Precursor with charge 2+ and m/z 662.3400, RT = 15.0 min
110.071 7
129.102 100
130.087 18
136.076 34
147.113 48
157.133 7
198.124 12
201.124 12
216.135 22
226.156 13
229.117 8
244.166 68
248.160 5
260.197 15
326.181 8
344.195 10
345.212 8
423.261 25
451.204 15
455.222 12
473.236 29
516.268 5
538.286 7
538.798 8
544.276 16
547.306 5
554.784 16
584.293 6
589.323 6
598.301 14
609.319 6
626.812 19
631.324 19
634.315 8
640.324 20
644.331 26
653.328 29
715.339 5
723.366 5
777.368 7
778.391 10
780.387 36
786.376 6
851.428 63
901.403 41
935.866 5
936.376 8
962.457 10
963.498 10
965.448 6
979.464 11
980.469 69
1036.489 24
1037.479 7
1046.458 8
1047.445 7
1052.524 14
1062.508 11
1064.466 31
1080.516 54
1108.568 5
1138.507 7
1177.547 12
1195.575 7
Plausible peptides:
1. AGSKEAGNADYIK (0.90)
Elemental formula: C56H90N16O21 | Precursor mass error: +14.2 ppm | Protein: Uncharacterized protein (Celly_3159, F0RE21) | Species: Cellulophaga lytica
What each peak is: y1-H2O at 129.102, y1-NH3 at 130.087, immonium Y at 136.076, y1 at 147.113, internal SK-H2O at 198.124, internal SK at 216.135, y2 at 260.197, b4-H2O at 326.181, b4 at 344.195, y3 at 423.261, b10^2+ at 451.204, b5-H2O at 455.222, b5 at 473.236, y4 at 538.286, b6 at 544.276, y10^2+ at 554.784, y11^2+ at 598.301, y5 at 609.319, y12^2+ at 626.812, prec-H2O^2+ at 653.328, b8 at 715.339, y6 at 723.366, y7 at 780.387, b9 at 786.376, y8 at 851.428, b10 at 901.403, y9-H2O at 962.457, y9 at 980.469, b11-H2O at 1046.458, b11-NH3 at 1047.445, b11 at 1064.466, y10 at 1108.568, b12 at 1177.547

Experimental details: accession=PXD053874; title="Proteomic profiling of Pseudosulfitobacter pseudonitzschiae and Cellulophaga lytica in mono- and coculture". The study's record names Cellulophaga lytica and Pseudosulfitobacter pseudonitzschiae. Sample conditions: material: cells from agar colonies; medium: RMAR agar (1.2% agar). The digesting enzyme was trypsin. The measurements used Orbitrap Exploris 480 as the mass spectrometer and HCD for fragmentation.